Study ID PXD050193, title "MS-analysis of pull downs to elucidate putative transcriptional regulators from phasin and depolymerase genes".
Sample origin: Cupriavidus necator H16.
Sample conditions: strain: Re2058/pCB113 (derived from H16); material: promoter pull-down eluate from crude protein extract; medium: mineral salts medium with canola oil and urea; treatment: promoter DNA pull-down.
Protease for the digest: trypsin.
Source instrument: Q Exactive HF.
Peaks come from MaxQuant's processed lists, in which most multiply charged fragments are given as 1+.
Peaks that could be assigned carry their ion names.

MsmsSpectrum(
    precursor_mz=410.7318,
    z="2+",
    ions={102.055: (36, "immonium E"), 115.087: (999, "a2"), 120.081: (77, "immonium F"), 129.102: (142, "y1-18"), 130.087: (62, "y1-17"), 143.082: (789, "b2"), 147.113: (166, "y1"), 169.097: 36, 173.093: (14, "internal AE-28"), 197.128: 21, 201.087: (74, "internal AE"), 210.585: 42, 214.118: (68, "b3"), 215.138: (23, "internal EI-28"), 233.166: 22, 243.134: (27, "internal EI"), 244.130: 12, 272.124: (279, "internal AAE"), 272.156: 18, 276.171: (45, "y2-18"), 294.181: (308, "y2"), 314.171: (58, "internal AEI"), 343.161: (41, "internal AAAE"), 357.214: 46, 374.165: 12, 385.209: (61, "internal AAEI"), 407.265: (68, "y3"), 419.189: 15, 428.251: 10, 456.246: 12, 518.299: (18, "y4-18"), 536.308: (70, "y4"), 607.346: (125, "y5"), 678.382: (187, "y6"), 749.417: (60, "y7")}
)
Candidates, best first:
1. AAAAEIFK, 0.99
Mods: none
Calculated mass: 819.4491 Da
Mass error: -0.0 ppm
Taxon: Cupriavidus necator